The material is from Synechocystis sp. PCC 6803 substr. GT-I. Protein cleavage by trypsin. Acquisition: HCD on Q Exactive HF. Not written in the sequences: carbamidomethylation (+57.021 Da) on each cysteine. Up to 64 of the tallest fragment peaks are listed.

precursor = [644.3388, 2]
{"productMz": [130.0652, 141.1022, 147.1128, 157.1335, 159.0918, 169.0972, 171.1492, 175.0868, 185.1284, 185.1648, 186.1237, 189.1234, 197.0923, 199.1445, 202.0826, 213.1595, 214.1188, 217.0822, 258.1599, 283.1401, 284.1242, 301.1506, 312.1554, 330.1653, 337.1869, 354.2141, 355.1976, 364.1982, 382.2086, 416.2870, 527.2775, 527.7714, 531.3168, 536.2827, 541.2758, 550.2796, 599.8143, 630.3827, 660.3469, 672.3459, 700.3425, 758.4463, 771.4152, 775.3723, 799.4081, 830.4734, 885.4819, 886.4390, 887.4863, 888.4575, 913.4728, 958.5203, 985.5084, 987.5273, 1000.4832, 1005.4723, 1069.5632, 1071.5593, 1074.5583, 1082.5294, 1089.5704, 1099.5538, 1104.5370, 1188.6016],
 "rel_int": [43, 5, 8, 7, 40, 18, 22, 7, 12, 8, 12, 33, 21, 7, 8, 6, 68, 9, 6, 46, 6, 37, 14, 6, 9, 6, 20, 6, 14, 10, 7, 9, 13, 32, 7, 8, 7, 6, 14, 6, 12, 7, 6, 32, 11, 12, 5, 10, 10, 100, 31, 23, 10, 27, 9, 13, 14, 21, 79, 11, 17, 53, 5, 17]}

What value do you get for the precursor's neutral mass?
Applying (m/z − 1.00728) × 2 yields 1286.663 Da.

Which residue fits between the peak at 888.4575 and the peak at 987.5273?
Gap 99.0698: valine (V), residue mass 99.0684.

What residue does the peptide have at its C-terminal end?
Alanine, written A.

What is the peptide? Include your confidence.
VNSVIDREWVA
Est. probability: 99%

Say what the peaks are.
888.4575 [y7]; 1074.5583 [y9]; 214.1188 [b2]; 1099.5538 [b9]; 283.1401 [b3-H2O]; 159.0918 [imm. W]; 301.1506 [b3]; 189.1234 [y2]; 775.3723 [y6]; 913.4728 [b8]; 987.5273 [y8]; 1071.5593 [a9]; 197.0923 [b2-NH3]; 1188.6016 [y10]; 660.3469 [y5]; 382.2086 [b4-H2O]; 186.1237 [a2]; 1082.5294 [b9-NH3]; 185.1648 [int(VI-CO)]; 550.2796 [b9++]; 202.0826 [int(NS)]; 599.8143 [b10++]; 541.2758 [b9-H2O++]; 284.1242 [b3-NH3]; 213.1595 [int(VI)]; 885.4819 [a8]

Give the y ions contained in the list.
y2, y5, y6, y7, y8, y9 and y10.

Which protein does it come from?
Small ribosomal subunit protein uS4 (rpsD, P48939), residues 176 to 186.

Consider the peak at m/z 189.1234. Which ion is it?
m/z 189.1234 is due to y2, that is, the last 2 residues (VA), charge 1+.

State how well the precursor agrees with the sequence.
m/z calculated: 644.3382. Resulting error: +0.9 ppm.